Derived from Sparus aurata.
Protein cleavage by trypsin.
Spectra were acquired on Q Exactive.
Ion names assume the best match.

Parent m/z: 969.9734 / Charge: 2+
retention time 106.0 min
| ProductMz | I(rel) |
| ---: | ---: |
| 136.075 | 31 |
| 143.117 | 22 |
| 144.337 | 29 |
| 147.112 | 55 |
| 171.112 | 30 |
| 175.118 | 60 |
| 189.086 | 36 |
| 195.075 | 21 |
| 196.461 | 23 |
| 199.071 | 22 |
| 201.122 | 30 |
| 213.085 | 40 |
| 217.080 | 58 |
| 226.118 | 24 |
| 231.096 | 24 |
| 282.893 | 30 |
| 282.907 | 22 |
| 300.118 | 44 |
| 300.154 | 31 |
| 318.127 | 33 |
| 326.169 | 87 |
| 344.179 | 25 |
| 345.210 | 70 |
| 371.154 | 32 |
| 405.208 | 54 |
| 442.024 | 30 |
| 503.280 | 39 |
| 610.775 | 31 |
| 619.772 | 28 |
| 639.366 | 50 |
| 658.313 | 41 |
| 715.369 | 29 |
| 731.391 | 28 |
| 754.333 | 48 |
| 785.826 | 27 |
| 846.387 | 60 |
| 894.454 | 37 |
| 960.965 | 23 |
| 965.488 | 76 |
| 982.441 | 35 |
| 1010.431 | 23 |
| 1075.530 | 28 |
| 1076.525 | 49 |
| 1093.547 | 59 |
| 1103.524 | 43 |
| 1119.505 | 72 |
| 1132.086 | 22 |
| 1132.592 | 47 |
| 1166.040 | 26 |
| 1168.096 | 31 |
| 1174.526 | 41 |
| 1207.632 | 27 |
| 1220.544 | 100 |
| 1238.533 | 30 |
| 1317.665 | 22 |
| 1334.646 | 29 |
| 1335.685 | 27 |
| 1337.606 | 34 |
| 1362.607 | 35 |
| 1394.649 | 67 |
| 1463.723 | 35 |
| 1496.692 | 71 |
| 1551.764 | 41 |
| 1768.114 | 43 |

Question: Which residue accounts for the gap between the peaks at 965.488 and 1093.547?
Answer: The step is 128.059; glutamine (Q) has residue mass 128.059 and matches it.

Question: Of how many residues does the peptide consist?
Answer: A total of 18 residues.

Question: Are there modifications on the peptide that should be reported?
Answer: No, none to report.

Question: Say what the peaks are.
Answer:
y1 +K 147.112
y3 +PT 345.210
y5 +GT 503.280
y7 +LD 731.391
y8 +Y 894.454
y9 +A 965.488
y10 +Q 1093.547
y13 +EQL 1463.723
b2 +SE 217.080
b3 +T 318.127
b8 846.387
y10-H2O 1075.530
y10-NH3 1076.525
y12-NH3 1317.665
b2-H2O 199.071
b3-H2O 300.118
b4-H2O 371.154
a2 189.086
precursor-H2O²⁺ 960.965
int(TPT) 300.154
imm. Y 136.075

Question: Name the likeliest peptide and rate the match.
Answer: SETASEQLQAYLDGTPTK
P(correct): 0.90